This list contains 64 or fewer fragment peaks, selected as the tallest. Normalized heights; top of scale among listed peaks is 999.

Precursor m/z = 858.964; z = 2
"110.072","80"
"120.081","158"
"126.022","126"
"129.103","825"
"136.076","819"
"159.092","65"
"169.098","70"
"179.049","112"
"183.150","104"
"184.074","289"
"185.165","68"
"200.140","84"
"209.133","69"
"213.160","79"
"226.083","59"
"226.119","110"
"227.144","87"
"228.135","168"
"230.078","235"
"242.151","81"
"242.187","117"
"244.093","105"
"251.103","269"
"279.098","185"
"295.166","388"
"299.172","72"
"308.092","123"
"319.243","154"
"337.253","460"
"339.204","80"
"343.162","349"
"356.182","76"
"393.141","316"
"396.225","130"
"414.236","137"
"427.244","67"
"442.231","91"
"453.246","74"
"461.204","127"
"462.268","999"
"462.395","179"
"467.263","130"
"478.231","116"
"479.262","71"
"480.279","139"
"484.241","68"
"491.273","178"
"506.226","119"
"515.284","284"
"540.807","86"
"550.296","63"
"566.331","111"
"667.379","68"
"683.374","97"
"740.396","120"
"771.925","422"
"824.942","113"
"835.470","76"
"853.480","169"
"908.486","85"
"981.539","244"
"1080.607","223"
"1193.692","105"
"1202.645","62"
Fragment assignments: 136.076 immonium Y; 295.166 y2; 343.162 int(LND); 393.141 int(NDY); 515.284 b5; 981.539 b10; 1080.607 b11; 491.273 b10^2; 853.480 b9; 414.236 b4; 467.263 int(PAGLQ); 396.225 b4-H2O; 740.396 b8; 506.226 y4-H2O; 566.331 int(PAGLQV); 226.119 int(PAG); 1193.692 b12; 683.374 b7; 442.231 int(VLND); 540.807 b11^2; 242.151 int(AGL); 339.204 int(PAGL); 835.470 b9-H2O; 299.172 int(GLQ); 427.244 b9^2; 1202.645 y11
Candidates:
1. GDLKTPAGLQVLNDYL | 0.99
Modified residues: none; Chemical formula: C77H125N19O25; Intensity explained: 41%; Bond coverage: 9 of 15; Neutral mass: 1715.913 Da; Order not fixed by the main ion series: G1-K4, P6-A7, N13-D14, Y15-L16

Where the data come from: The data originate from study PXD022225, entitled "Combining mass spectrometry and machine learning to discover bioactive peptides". Biological source: Mus musculus. Conditions of this sample: material: liver; strain: C57BL/KS; genotype: Lepr db/+; health: lean control; time: age 15 weeks. These peptides were analyzed without prior protease digestion. The fragmentation method was HCD.